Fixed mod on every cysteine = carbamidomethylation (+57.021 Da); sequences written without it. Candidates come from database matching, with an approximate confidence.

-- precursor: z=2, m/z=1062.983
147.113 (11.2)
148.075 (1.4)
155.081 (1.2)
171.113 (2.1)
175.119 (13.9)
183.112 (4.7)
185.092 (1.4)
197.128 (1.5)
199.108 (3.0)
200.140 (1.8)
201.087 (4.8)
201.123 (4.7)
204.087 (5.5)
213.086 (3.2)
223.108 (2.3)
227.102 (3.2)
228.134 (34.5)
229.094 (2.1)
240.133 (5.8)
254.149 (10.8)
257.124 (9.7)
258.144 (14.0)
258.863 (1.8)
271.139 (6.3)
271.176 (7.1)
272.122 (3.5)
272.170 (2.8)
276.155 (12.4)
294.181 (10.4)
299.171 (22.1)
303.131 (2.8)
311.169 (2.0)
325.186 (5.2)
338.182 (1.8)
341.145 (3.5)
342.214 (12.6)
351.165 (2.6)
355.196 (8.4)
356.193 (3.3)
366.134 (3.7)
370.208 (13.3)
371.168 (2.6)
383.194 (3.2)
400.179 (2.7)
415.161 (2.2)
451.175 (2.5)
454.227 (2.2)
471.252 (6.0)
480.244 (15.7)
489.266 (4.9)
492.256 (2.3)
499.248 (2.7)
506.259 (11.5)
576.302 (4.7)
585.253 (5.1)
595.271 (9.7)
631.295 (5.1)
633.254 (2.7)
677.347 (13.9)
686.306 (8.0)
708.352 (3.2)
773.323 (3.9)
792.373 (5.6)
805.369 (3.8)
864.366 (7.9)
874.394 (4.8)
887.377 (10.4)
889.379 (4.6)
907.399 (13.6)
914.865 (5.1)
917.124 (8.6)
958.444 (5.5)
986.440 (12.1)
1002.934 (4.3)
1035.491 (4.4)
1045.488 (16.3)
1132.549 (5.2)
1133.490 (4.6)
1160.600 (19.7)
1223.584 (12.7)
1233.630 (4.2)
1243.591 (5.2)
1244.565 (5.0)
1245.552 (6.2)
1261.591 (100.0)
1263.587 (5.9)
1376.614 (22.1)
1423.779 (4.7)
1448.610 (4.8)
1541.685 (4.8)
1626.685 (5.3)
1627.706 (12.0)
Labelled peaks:
  147.113 y1 +K
  276.155 y2 +E
  489.266 y4 +NV
  576.302 y5 +S
  677.347 y6 +T
  792.373 y7 +D
  907.399 y8 +D
  1035.491 y9 +K
  1261.591 y11 +PE
  631.295 y11²⁺
  1376.614 y12 +D
  228.134 b3 +AGV
  299.171 b4 +A
  370.208 b5 +A
  499.248 b6 +E
  864.366 b9 +SYD
  1448.610 b14
  258.144 y2-H2O
  471.252 y4-H2O
  889.379 y8-H2O
  1243.591 y11-H2O
  1244.565 y11-NH3
  200.140 a3
  271.176 a4
  342.214 a5
  171.113 internal VA
  185.092 internal DP-CO
  199.108 internal PE-CO
  201.087 internal AE
  213.086 internal DP
  227.102 internal PE
  272.122 internal AAE
  303.131 internal TSN
  355.196 internal PEK
  585.253 internal PEKDD
Peptide candidates: {"AGVAAESYDPEKDDTSNVEK": "high"}
Monoisotopic mass: 2123.9495 Da
Matched intensity: 53%
Bond coverage: 14 of 19
Protein: cAMP-dependent protein kinase type II regulatory subunit (G4LV34)
Position in protein: 78-97
Species: Schistosoma mansoni
Observed mass: 2123.951 Da
Order not fixed by the main ion series: A1-V3, S7-Y8, P10-E11, N17-V18

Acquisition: Sample species: Schistosoma mansoni. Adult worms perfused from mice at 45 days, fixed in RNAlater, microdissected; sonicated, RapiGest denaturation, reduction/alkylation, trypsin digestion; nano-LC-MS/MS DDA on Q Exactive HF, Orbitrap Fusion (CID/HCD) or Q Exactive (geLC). Recorded for this sample: material: male posterior third (back end); time: adult, 45 days after mouse infection; sex: male. The protease here was trypsin.